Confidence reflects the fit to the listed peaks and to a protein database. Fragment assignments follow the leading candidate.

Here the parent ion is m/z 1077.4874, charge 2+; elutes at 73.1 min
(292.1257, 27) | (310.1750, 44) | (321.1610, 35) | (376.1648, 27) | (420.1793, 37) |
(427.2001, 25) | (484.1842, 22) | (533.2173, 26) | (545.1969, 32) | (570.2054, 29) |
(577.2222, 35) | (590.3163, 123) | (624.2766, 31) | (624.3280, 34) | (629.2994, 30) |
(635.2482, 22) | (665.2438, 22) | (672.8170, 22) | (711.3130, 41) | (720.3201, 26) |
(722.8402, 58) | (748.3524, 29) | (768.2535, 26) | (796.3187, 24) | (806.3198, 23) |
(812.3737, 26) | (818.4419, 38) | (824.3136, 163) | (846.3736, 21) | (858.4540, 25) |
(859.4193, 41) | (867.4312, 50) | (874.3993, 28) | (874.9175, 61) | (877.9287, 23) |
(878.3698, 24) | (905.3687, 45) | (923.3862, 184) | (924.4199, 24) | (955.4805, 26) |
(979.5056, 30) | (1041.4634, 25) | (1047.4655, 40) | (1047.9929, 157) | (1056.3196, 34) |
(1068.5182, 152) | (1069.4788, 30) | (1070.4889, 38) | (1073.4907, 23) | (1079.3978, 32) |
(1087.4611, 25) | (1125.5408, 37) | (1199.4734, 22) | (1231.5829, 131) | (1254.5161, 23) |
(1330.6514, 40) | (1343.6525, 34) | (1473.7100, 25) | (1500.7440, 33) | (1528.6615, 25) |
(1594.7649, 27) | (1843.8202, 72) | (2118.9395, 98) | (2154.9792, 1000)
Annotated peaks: 292.13 is b(3); 590.32 is y(5); 796.32 is a(8); 806.32 is b(8)-18; 824.31 is b(8); 874.40 is y(15)^2; 905.37 is b(9)-18; 923.39 is b(9); 1068.52 is y(9); 1231.58 is y(10); 1330.65 is y(11); 1500.74 is y(13)
Top hit: SGFDC(cam)SGLVYTTFESENIK (0.90)
Modifications: carbamidomethylation on C5
Calculated mass: 2152.9623 Da
Intensity explained: 26%
Cleavages seen: 7 of 18

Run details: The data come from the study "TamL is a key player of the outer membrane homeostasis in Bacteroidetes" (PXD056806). The sample was obtained from Flavobacterium johnsoniae. Recorded for this sample: medium: CYE medium. The sample was digested using trypsin. MS instrument: timsTOF Pro.